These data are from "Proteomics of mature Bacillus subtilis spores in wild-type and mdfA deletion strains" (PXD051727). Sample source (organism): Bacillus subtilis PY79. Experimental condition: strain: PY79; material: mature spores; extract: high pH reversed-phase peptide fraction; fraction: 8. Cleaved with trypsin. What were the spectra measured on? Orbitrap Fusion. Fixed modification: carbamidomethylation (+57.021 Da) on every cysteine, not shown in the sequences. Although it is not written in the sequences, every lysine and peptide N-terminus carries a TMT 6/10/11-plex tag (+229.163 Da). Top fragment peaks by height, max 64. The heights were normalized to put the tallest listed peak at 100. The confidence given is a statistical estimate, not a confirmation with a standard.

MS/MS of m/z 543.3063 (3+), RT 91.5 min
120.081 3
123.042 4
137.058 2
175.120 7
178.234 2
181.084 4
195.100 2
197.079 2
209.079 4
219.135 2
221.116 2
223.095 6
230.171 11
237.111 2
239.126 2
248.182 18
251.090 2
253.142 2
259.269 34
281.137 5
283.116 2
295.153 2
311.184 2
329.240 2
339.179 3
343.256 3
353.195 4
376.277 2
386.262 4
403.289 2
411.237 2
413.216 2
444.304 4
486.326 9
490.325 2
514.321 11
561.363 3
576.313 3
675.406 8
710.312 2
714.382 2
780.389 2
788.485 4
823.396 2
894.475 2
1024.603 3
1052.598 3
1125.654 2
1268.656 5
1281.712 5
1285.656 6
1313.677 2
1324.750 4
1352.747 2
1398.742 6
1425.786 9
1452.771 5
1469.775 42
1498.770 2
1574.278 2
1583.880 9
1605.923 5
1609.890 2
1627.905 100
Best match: LFANLLETAGATR plus a sodium ion in place of a proton (+21.982 Da), site not determined - 40%
Measured neutral mass: 1626.897 Da
What each peak is:
120.081,imm. F
175.120,y1
230.171,cleaved tag
343.256,b1
490.325,b2
561.363,b3
576.313,y6
675.406,b4
710.312,y7-NH3
788.485,b5
823.396,y8-NH3
1024.603,a7
1052.598,b7
1281.712,b10
1285.656,y12
1324.750,a11
1352.747,b11
1627.905,precursor